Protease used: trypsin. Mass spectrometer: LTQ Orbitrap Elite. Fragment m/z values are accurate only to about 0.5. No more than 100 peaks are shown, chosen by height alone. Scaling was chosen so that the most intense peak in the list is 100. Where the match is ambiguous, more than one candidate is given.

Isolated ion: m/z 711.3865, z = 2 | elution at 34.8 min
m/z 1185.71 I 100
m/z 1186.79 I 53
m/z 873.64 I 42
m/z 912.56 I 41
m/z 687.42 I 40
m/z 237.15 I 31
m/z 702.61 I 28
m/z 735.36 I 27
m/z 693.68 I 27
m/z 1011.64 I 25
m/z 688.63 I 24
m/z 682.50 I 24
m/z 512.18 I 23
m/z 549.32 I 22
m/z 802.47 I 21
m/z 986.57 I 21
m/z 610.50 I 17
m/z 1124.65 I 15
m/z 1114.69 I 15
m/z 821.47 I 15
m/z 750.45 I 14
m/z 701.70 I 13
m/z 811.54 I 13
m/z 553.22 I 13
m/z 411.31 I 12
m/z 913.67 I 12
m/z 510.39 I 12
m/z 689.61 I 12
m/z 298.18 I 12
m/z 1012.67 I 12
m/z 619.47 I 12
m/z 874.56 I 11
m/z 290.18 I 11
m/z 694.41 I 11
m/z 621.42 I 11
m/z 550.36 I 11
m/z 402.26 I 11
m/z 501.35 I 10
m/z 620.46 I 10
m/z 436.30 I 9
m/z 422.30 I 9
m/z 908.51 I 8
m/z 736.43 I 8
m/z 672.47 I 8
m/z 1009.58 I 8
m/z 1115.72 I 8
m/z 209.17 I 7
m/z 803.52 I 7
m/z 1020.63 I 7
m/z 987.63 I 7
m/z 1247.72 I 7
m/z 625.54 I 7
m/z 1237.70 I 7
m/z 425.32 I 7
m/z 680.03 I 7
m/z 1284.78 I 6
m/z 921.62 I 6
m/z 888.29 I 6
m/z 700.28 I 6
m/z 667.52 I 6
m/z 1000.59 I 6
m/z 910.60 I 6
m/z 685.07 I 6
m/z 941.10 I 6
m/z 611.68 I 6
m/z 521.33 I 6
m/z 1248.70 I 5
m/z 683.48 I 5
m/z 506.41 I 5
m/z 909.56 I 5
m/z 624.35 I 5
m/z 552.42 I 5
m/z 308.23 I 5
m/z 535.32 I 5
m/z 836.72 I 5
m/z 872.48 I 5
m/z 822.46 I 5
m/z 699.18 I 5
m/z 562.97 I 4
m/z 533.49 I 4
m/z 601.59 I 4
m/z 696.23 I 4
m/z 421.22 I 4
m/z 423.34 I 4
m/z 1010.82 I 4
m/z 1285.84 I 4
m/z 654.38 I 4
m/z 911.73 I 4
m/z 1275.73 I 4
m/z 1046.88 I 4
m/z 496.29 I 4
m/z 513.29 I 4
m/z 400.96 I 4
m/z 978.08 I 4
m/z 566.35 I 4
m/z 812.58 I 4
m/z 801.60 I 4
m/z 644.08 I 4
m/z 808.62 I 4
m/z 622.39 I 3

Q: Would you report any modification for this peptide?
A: The answer is no.

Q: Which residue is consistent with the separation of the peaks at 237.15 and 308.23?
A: Taking the difference yields 71.08, in agreement with alanine (A), residue mass 71.04.

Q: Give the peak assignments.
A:
402.26  y_3
501.35  y_4
687.42  y_5
802.47  y_6
873.64  y_7
986.57  y_8
1114.69  y_9
1185.71  y_10
1284.78  y_11
237.15  b_2
308.23  b_3
436.30  b_4
549.32  b_5
735.36  b_7
921.62  b_8
1020.63  b_9
1247.72  b_11
290.18  b_3-H2O
209.17  a_2
521.33  a_5
702.61  parent-H2O²⁺
736.43  b_7 iso1
803.52  y_6 iso1
874.56  y_7 iso1
987.63  y_8 iso1
1115.72  y_9 iso1
1186.79  y_10 iso1
1248.70  b_11 iso1
1285.84  y_11 iso1

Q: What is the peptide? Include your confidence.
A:
  HVAQLADWVVQR (prob. 0.99)

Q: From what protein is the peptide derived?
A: RNA-editing substrate-binding complex 6 protein domain-containing protein (Tb11.02.5390, Q384R6), residues 979 to 990.

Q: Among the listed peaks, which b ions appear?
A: b2, b3, b4, b5, b7, b8, b9 and b11.

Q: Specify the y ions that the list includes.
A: y3, y4, y5, y6, y7, y8, y9, y10 and y11.